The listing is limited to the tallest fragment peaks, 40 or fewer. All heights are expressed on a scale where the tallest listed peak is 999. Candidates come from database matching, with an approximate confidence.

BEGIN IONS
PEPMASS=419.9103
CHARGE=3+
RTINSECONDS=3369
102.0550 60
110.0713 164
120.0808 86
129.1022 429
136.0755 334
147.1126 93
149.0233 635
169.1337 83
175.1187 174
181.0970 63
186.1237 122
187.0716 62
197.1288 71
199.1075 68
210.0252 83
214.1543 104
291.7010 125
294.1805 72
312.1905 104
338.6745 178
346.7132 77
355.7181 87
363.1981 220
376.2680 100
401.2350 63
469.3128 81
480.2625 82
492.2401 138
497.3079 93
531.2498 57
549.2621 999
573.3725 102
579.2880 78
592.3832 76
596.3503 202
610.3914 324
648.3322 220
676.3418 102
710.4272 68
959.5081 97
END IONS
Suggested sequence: IGKPTLVGETSR
Confidence in the match: almost certain
Not ruled out: -
Mods: none
Formula: C54H96N16O18
Calculated mass: 1256.7089 Da
Precursor mass error: +0.2 ppm
Bonds covered: 7 of 11
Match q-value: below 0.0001
Protein: ATPase family AAA domain-containing protein 3A homolog (bor, Q9VEX6)
Residues: 285-296
Assignments: 175.1187 (y1), 363.1981 (y3), 492.2401 (y4), 549.2621 (y5), 648.3322 (y6), 959.5081 (y9), 480.2625 (y9^2), 497.3079 (b5), 610.3914 (b6), 531.2498 (y5-H2O), 592.3832 (b6-H2O), 469.3128 (a5), 294.1805 (int PTL-H2O), 312.1905 (int PTL), 102.0550 (imm(E))

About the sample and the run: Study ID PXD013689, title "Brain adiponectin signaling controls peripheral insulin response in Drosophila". The sample material stems from Drosophila melanogaster. The peptides come from proteins digested with trypsin. The experiment used Q Exactive as its mass spectrometer.